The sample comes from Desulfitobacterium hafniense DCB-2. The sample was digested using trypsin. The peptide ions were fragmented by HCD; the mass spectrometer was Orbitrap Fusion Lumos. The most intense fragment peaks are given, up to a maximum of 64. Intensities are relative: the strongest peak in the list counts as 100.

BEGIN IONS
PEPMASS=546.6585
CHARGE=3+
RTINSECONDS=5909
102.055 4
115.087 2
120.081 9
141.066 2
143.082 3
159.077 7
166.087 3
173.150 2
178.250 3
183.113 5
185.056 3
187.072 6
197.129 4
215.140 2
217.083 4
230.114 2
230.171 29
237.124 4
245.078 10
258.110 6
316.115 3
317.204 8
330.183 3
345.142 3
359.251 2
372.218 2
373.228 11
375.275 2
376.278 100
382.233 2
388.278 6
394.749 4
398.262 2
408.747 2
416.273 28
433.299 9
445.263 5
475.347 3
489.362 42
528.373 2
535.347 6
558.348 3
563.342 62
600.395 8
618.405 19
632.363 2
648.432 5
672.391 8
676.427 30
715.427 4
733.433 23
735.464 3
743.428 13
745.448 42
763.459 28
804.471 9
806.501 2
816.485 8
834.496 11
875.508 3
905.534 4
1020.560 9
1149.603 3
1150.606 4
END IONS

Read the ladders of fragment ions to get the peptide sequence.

From precursor m/z 546.6585 and charge 3+, the neutral mass comes to 1636.954 Da.

y fragments, read from the C-terminus, starting with one water and one proton (19.018):
y1 376.278: +357.260 = K(+229.16)
y2 489.362: +113.084 = L/I
y3 618.405: +129.043 = E
y4 733.433: +115.028 = D
y5 804.471: +71.038 = A
y6 875.508: +71.037 = A
The whole peptide (MH+) lies 762.45 above the last y ion, matching residues left unassigned

From a start of one proton (1.007), the b ions read from the N-terminal end:
b1 317.204: +316.197 = S with the terminal +229.16
b2 416.273: +99.069 = V
b3 563.342: +147.069 = F
b4 676.427: +113.085 = L/I
b5 763.459: +87.032 = S
b6 834.496: +71.037 = A
b7 905.534: +71.038 = A
b8 1020.560: +115.026 = D
b9 1149.603: +129.043 = E
Step from the final b ion to the whole peptide (MH+ - H2O): 470.35 = a gap that fits K(+229.16) + L/I (order open)

It matches (tmt)-SVFLSAADEIK(tmt), which is 1636.944 Da by calculation. Note that the steps do not separate L from I.

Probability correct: 0.99
Fragment annotation: 102.055 is E immonium, 115.087 is internal-AA-CO, 120.081 is F immonium, 141.066 is internal-SA-H2O, 143.082 is internal-AA, 159.077 is internal-SA, 187.072 is internal-AD, 217.083 is internal-DE-CO, 230.114 is internal-SAA, 230.171 is cleaved tag, 245.078 is internal-DE, 258.110 is internal-AAD, 316.115 is internal-ADE, 317.204 is b1, 345.142 is internal-SAAD, 359.251 is y1-NH3, 376.278 is y1, 388.278 is a2, 398.262 is b2-H2O, 416.273 is b2, 489.362 is y2, 535.347 is a3, 563.342 is b3, 600.395 is y3-H2O, 618.405 is y3, 648.432 is a4, 676.427 is b4, 715.427 is y4-H2O, 733.433 is y4, 735.464 is a5, 745.448 is b5-H2O, 763.459 is b5, 804.471 is y5, 806.501 is a6, 816.485 is b6-H2O, 834.496 is b6, 875.508 is y6, 905.534 is b7, 1020.560 is b8, 1149.603 is b9, 1150.606 is b9 isotope